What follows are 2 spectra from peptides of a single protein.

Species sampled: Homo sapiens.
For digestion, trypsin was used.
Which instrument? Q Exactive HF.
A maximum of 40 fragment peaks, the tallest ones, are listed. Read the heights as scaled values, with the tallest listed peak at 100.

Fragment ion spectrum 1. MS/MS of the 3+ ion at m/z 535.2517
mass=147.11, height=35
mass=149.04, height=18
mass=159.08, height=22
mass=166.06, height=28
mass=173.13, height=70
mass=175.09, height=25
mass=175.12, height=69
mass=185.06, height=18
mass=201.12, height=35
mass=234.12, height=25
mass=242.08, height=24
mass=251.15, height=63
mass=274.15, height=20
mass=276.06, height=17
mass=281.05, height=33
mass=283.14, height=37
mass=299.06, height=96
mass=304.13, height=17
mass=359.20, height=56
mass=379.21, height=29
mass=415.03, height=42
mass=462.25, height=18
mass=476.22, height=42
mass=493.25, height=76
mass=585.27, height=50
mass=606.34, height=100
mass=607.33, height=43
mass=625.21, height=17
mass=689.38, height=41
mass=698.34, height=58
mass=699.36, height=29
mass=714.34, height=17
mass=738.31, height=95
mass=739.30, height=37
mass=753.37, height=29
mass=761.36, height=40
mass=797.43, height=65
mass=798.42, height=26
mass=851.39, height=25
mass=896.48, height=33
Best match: IHDGEADIM[Oxidation]INFGR [90%]
Ions assigned:
mass=147.11, height=35 <none>
mass=149.04, height=18 <none>
mass=159.08, height=22 <none>
mass=166.06, height=28 <none>
mass=173.13, height=70 <none>
mass=175.09, height=25 <none>
mass=175.12, height=69 <y1>
mass=185.06, height=18 <none>
mass=201.12, height=35 <none>
mass=234.12, height=25 <none>
mass=242.08, height=24 <none>
mass=251.15, height=63 <b2>
mass=274.15, height=20 <none>
mass=276.06, height=17 <none>
mass=281.05, height=33 <none>
mass=283.14, height=37 <none>
mass=299.06, height=96 <none>
mass=304.13, height=17 <none>
mass=359.20, height=56 <none>
mass=379.21, height=29 <y3>
mass=415.03, height=42 <none>
mass=462.25, height=18 <none>
mass=476.22, height=42 <y4-17>
mass=493.25, height=76 <y4>
mass=585.27, height=50 <none>
mass=606.34, height=100 <y5>
mass=607.33, height=43 <none>
mass=625.21, height=17 <none>
mass=689.38, height=41 <none>
mass=698.34, height=58 <none>
mass=699.36, height=29 <none>
mass=714.34, height=17 <none>
mass=738.31, height=95 <b7>
mass=739.30, height=37 <none>
mass=753.37, height=29 <y6>
mass=761.36, height=40 <none>
mass=797.43, height=65 <none>
mass=798.42, height=26 <none>
mass=851.39, height=25 <b8>
mass=896.48, height=33 <none>

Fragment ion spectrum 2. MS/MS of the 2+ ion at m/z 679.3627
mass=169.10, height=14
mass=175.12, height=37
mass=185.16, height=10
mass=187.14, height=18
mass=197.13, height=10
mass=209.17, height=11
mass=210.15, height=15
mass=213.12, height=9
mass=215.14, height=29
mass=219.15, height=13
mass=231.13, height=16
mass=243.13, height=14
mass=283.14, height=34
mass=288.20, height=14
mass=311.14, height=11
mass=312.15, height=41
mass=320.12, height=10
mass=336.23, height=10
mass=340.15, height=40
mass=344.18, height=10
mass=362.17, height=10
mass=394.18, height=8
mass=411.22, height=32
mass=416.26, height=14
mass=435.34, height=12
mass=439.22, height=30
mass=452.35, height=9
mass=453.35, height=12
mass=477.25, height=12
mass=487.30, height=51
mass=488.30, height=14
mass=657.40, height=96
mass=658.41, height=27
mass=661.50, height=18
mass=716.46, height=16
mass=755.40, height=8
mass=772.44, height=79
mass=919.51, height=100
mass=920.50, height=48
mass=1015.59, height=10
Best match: [Gln->pyro-Glu]-QDIVFDGIAQIR [99%]
Ions assigned:
mass=169.10, height=14 <none>
mass=175.12, height=37 <y1>
mass=185.16, height=10 <none>
mass=187.14, height=18 <none>
mass=197.13, height=10 <none>
mass=209.17, height=11 <none>
mass=210.15, height=15 <none>
mass=213.12, height=9 <none>
mass=215.14, height=29 <none>
mass=219.15, height=13 <none>
mass=231.13, height=16 <none>
mass=243.13, height=14 <none>
mass=283.14, height=34 <none>
mass=288.20, height=14 <y2>
mass=311.14, height=11 <none>
mass=312.15, height=41 <a3>
mass=320.12, height=10 <int FDG>
mass=336.23, height=10 <none>
mass=340.15, height=40 <b3>
mass=344.18, height=10 <none>
mass=362.17, height=10 <int VFD>
mass=394.18, height=8 <none>
mass=411.22, height=32 <a4>
mass=416.26, height=14 <y3>
mass=435.34, height=12 <none>
mass=439.22, height=30 <b4>
mass=452.35, height=9 <none>
mass=453.35, height=12 <none>
mass=477.25, height=12 <none>
mass=487.30, height=51 <y4>
mass=488.30, height=14 <none>
mass=657.40, height=96 <y6>
mass=658.41, height=27 <none>
mass=661.50, height=18 <none>
mass=716.46, height=16 <none>
mass=755.40, height=8 <y7-17>
mass=772.44, height=79 <y7>
mass=919.51, height=100 <y8>
mass=920.50, height=48 <none>
mass=1015.59, height=10 <none>

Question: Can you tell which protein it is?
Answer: 72 kDa type IV collagenase (MMP2, P08253).

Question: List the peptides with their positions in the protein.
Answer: IHDGEADIMINFGR (162-175), QDIVFDGIAQIR (471-482).

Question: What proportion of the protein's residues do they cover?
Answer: Together they cover 26 out of 660 residues (4%).